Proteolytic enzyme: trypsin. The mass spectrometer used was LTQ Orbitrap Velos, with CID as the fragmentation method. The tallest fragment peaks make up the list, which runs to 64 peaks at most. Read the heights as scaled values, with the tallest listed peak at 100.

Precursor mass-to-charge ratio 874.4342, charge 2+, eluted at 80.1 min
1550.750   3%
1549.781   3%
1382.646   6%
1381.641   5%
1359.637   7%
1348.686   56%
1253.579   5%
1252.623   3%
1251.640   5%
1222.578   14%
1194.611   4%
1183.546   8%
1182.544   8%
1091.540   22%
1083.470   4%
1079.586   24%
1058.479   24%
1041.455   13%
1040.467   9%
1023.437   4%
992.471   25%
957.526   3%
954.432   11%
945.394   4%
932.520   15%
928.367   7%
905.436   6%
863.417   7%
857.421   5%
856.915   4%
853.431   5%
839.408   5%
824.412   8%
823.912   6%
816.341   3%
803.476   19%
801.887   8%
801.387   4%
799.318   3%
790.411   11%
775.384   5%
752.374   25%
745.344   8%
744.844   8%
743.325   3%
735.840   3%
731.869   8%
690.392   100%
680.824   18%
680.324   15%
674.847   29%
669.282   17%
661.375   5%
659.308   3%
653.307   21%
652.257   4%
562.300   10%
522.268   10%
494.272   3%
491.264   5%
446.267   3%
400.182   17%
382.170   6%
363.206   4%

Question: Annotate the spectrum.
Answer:
m/z 382.170: b(4)-H2O
m/z 400.182: b(4)
m/z 446.267: y(4)
m/z 652.257: b(7)-NH3
m/z 669.282: b(7)
m/z 674.847: y(12)^2+
m/z 690.392: y(6)
m/z 731.869: y(13)^2+
m/z 775.384: y(14)^2+
m/z 799.318: b(8)-NH3
m/z 803.476: y(7)
m/z 823.912: y(15)^2+
m/z 824.412: y(15)^2+ M+1
m/z 928.367: b(9)-NH3
m/z 932.520: y(8)
m/z 945.394: b(9)
m/z 1040.467: b(10)-H2O
m/z 1041.455: b(10)-NH3
m/z 1058.479: b(10)
m/z 1079.586: y(9)
m/z 1194.611: y(10)
m/z 1251.640: y(11)
m/z 1348.686: y(12)

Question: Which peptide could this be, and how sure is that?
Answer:
* TPSNPGDFEIPFTVAR (0.99)